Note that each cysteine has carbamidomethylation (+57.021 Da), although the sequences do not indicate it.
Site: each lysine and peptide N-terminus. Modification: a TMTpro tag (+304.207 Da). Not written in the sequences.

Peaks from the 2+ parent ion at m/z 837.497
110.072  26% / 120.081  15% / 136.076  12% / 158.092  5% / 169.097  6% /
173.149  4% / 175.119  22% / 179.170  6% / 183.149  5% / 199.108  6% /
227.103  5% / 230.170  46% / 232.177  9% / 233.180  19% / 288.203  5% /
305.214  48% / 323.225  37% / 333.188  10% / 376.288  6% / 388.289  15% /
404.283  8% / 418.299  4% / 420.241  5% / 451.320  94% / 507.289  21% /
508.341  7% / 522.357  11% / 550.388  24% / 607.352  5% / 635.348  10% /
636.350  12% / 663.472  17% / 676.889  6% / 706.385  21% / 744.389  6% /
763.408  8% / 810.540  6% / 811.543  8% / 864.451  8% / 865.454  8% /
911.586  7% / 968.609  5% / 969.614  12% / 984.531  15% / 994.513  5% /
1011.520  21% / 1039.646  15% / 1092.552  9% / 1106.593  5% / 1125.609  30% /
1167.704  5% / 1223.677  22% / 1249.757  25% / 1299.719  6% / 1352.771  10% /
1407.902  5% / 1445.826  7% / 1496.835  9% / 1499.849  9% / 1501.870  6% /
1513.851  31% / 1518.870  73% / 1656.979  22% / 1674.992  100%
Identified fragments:
m/z 451.32: y1 +K
m/z 550.39: y2 +V
m/z 663.47: y3 +L
m/z 810.54: y4 +F
m/z 911.59: y5 +T
m/z 968.61: y6 +G
m/z 1039.65: y7 +A
m/z 1167.70: y8 +Q
m/z 507.29: b1 +W[Oxidation]
m/z 635.35: b2 +Q
m/z 706.39: b3 +A
m/z 763.41: b4 +G
m/z 864.45: b5 +T
m/z 1011.52: b6 +F
m/z 1223.68: b8 +LV
m/z 1106.59: b7-18
m/z 607.35: a2
m/z 120.08: Imm-F
m/z 305.21: cleaved tag
m/z 865.45: b5 isotope
Hits: {"W[Oxidation]QAGTFLVK": "probable, 90%"}
Formula: C67[13C]14H126N14[15N]4O19
Monoisotopic mass: 1672.9798 Da
Explained intensity: 35%
Bond coverage: 8 of 8
Species: Python bivittatus
Residues whose order the peaks leave open: none

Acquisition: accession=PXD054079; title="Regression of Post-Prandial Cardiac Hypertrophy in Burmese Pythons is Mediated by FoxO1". Species sampled: Python bivittatus. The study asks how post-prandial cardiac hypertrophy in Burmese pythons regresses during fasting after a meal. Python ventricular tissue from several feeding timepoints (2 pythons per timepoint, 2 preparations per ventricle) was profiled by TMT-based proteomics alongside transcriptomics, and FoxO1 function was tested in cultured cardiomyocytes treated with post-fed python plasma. Conditions of this sample: material: heart ventricle tissue; mixed: pooled feeding timepoints (TMT multiplex). The peptides result from digestion with trypsin. Data were collected on Q Exactive HF-X. Fragment m/z values are singly charged equivalents where a charge could be assigned, and as recorded otherwise.